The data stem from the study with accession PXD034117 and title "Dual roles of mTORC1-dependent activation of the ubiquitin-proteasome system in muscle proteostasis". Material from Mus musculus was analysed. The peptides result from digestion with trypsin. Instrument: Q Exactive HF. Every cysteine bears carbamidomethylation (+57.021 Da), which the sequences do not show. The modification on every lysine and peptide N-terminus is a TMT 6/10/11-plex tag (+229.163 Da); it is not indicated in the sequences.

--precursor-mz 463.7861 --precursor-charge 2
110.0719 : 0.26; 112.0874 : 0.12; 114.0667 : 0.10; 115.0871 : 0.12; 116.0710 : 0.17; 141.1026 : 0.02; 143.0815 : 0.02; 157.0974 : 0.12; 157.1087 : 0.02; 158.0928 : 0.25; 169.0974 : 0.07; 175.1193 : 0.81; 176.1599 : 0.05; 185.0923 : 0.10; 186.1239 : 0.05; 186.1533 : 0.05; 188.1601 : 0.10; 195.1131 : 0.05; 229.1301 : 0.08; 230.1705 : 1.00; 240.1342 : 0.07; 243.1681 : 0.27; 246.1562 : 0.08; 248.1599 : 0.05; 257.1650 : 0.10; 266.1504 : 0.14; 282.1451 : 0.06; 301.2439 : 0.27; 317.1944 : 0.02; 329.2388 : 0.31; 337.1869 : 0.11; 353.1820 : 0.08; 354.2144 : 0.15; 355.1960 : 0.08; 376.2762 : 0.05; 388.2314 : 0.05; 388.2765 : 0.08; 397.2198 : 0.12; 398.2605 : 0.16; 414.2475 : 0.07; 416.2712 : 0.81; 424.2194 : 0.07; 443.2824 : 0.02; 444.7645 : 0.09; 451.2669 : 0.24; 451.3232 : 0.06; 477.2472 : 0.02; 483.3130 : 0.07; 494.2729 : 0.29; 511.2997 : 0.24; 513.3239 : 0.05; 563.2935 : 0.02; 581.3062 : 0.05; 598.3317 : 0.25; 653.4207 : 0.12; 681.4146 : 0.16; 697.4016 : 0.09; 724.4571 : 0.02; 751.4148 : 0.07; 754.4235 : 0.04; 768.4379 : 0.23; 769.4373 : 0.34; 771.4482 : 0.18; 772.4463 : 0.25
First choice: VSPPAAR
Est. probability: 0.99
Share of listed intensity explained: 65%; Protein match: Translocator protein (Tspo, P50637); Residues: 129-135; Organism: Mus musculus
Annotated peaks:
mz,ion
230.17,cleaved tag
416.27,b2
175.12,y1
329.24,b1
494.27,y5-NH3
301.24,a1
158.09,y1-NH3
598.33,y6
511.30,y5
681.41,b5
398.26,b2-H2O
266.15,PPA internal
653.42,a5
112.09,immonium R-NH3
115.09,AA-CO internal
157.10,SP-CO internal
397.22,y4-NH3
337.19,PPAA internal
185.09,SP internal
229.13,y2-NH3
388.28,a2
246.16,y2
353.18,SPPA internal
240.13,PAA internal
414.25,y4
169.10,PA internal
282.15,SPP internal
581.31,y6-NH3
195.11,PP internal
513.32,b3
143.08,AA internal
141.10,PA-CO internal
157.11,y1-H2O
317.19,y3